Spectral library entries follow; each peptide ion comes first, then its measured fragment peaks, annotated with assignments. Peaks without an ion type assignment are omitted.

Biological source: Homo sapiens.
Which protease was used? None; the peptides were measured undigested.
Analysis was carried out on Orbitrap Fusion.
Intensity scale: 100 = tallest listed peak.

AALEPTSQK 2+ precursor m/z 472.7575
<pre>
productMz:102.055 | intensity:2 | ion:Imm-E;
productMz:115.087 | intensity:14 | ion:a2+;
productMz:129.103 | intensity:5 | ion:y1-H2O+;
productMz:130.087 | intensity:2 | ion:y1-NH3+;
productMz:143.082 | intensity:13 | ion:b2+;
productMz:147.113 | intensity:4 | ion:y1+;
productMz:157.134 | intensity:6 | ion:internal-AL-CO;
productMz:171.113 | intensity:2 | ion:internal-PT-CO;
productMz:181.098 | intensity:2 | ion:internal-PT-H2O;
productMz:185.129 | intensity:4 | ion:internal-AL;
productMz:199.108 | intensity:5 | ion:internal-PT;
productMz:215.140 | intensity:13 | ion:internal-LE-CO;
productMz:216.098 | intensity:4 | ion:internal-SQ;
productMz:243.134 | intensity:10 | ion:internal-LE;
productMz:256.166 | intensity:9 | ion:b3+;
productMz:257.161 | intensity:3 | ion:y2-H2O+;
productMz:258.145 | intensity:7 | ion:y2-NH3+;
productMz:268.129 | intensity:4 | ion:internal-PTS-H2O;
productMz:275.172 | intensity:5 | ion:y2+;
productMz:286.140 | intensity:3 | ion:internal-PTS;
productMz:314.171 | intensity:1 | ion:internal-ALE;
productMz:317.146 | intensity:1 | ion:internal-TSQ;
productMz:344.194 | intensity:2 | ion:y3-H2O+;
productMz:345.177 | intensity:2 | ion:y6++;
productMz:362.204 | intensity:20 | ion:y3+;
productMz:414.199 | intensity:8 | ion:internal-PTSQ;
productMz:445.242 | intensity:3 | ion:y4-H2O+;
productMz:446.225 | intensity:1 | ion:y4-NH3+;
productMz:463.252 | intensity:13 | ion:y4+;
productMz:542.294 | intensity:9 | ion:y5-H2O+;
productMz:543.281 | intensity:3 | ion:y5-NH3+;
productMz:560.305 | intensity:100 | ion:y5+;
productMz:671.338 | intensity:24 | ion:y6-H2O+;
productMz:689.348 | intensity:13 | ion:y6+;
productMz:802.433 | intensity:13 | ion:y7+;
productMz:873.471 | intensity:3 | ion:y8+
</pre>
Confidence: firm, 99%

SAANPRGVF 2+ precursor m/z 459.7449
<pre>
productMz:115.087 | intensity:12 | ion:internal-AA-CO;
productMz:120.081 | intensity:13 | ion:Imm-F;
productMz:131.082 | intensity:55 | ion:a2+;
productMz:141.066 | intensity:5 | ion:b2-H2O+;
productMz:143.082 | intensity:8 | ion:internal-AA;
productMz:159.077 | intensity:42 | ion:b2+;
productMz:166.086 | intensity:12 | ion:y1+;
productMz:212.104 | intensity:5 | ion:b3-H2O+;
productMz:230.114 | intensity:10 | ion:b3+;
productMz:254.161 | intensity:6 | ion:internal-PR;
productMz:311.183 | intensity:2 | ion:internal-PRG;
productMz:410.252 | intensity:4 | ion:internal-PRGV;
productMz:439.242 | intensity:3 | ion:internal-ANPR;
productMz:478.278 | intensity:5 | ion:y4+;
productMz:558.304 | intensity:10 | ion:y5-NH3+;
productMz:575.331 | intensity:100 | ion:y5+;
productMz:626.339 | intensity:2 | ion:a7+;
productMz:654.332 | intensity:6 | ion:b7+;
productMz:672.349 | intensity:11 | ion:y6-NH3+;
productMz:689.374 | intensity:58 | ion:y6+;
productMz:725.408 | intensity:16 | ion:a8+;
productMz:753.402 | intensity:5 | ion:b8+;
productMz:760.411 | intensity:100 | ion:y7+;
productMz:831.450 | intensity:7 | ion:y8+
</pre>
Confidence: firm, 99%

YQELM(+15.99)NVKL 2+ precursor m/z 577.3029
<pre>
productMz:136.076 | intensity:100 | ion:Imm-Y;
productMz:260.197 | intensity:20 | ion:y2+;
productMz:262.086 | intensity:9 | ion:internal-M(+15.99)N;
productMz:264.135 | intensity:3 | ion:a2+;
productMz:275.104 | intensity:10 | ion:b2-NH3+;
productMz:292.130 | intensity:20 | ion:b2+;
productMz:359.265 | intensity:4 | ion:y3+;
productMz:361.154 | intensity:7 | ion:internal-M(+15.99)NV;
productMz:372.159 | intensity:8 | ion:internal-ELM(+15.99)-H2O;
productMz:375.171 | intensity:5 | ion:internal-LM(+15.99)N;
productMz:390.170 | intensity:4 | ion:internal-ELM(+15.99);
productMz:421.172 | intensity:8 | ion:b3+;
productMz:473.310 | intensity:6 | ion:y4+;
productMz:474.239 | intensity:4 | ion:internal-LM(+15.99)NV;
productMz:504.214 | intensity:5 | ion:internal-ELM(+15.99)N;
productMz:556.346 | intensity:6 | ion:y5-CH4SO+;
productMz:620.346 | intensity:12 | ion:y5+;
productMz:669.431 | intensity:4 | ion:y6-CH4SO+;
productMz:733.431 | intensity:11 | ion:y6+;
productMz:798.474 | intensity:20 | ion:y7-CH4SO+;
productMz:844.461 | intensity:4 | ion:y7-H2O+;
productMz:862.471 | intensity:31 | ion:y7+;
productMz:926.530 | intensity:3 | ion:y8-CH4SO+;
productMz:973.503 | intensity:13 | ion:y8-NH3+;
productMz:990.527 | intensity:6 | ion:y8+
</pre>
Confidence: firm, 99%

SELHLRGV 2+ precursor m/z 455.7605
<pre>
productMz:102.055 | intensity:5 | ion:Imm-E;
productMz:110.071 | intensity:36 | ion:Imm-H;
productMz:189.087 | intensity:41 | ion:a2+;
productMz:217.082 | intensity:40 | ion:b2+;
productMz:223.156 | intensity:6 | ion:internal-LH-CO;
productMz:251.151 | intensity:27 | ion:internal-LH;
productMz:270.193 | intensity:4 | ion:internal-LR;
productMz:291.180 | intensity:54 | ion:y5++;
productMz:314.182 | intensity:4 | ion:y3-NH3+;
productMz:331.209 | intensity:23 | ion:y3+;
productMz:347.721 | intensity:16 | ion:y6++;
productMz:444.293 | intensity:79 | ion:y4+;
productMz:520.335 | intensity:5 | ion:internal-LHLR;
productMz:581.353 | intensity:100 | ion:y5+;
productMz:694.436 | intensity:64 | ion:y6+;
productMz:823.473 | intensity:6 | ion:y7+
</pre>
Confidence: firm, 98%